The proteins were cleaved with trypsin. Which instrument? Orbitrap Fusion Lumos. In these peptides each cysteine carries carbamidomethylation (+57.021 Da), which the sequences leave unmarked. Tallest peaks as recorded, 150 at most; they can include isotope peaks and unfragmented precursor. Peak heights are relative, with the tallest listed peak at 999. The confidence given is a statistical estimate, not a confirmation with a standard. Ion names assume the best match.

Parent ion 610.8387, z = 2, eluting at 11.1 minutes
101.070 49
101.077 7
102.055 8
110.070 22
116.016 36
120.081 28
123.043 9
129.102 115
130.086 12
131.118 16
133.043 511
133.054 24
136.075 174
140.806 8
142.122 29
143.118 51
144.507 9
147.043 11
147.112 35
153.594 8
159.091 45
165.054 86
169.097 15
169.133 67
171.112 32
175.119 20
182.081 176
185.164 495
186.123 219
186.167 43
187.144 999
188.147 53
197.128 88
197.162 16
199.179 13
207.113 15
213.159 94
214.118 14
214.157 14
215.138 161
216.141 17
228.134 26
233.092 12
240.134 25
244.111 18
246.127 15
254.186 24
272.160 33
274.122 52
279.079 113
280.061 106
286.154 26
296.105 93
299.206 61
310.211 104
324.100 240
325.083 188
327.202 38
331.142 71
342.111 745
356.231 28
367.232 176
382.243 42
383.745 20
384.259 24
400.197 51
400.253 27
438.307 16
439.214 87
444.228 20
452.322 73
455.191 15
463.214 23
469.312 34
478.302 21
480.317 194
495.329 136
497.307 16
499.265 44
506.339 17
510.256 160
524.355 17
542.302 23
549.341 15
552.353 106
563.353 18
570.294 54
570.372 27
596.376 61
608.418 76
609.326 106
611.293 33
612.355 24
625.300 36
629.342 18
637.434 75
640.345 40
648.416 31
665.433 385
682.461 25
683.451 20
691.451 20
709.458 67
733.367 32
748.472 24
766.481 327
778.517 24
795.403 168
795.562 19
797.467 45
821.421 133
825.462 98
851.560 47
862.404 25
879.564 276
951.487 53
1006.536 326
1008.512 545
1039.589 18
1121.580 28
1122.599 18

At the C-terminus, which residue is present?
Lysine (K).

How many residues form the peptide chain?
It has 11 residues.

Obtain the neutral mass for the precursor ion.
A neutral mass of 1219.663 Da follows from (m/z − 1.00728) × 2.

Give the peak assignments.
147.112 [y1 +K] | 439.214 [y3 +YE] | 510.256 [y4 +A] | 795.403 [y6 +WV] | 951.487 [y8 +GV] | 1008.512 [y9 +G] | 1121.580 [y10 +I] | 213.159 [b2 +VI] | 327.202 [b4 +GG] | 129.102 [y1-H2O] | 130.086 [y1-NH3] | 185.164 [a2] | 299.206 [a4] | 102.055 [Imm-E] | 136.075 [Imm-Y] | 159.091 [Imm-W] | 186.167 [a2 isotope]

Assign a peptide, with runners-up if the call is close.
VIGGVWVAYEK
Match probability: 0.99

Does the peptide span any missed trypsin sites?
There are none.

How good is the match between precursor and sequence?
The theoretical m/z is 610.8373, which gives an error of +2.2 ppm.

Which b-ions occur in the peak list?
b2 and b4.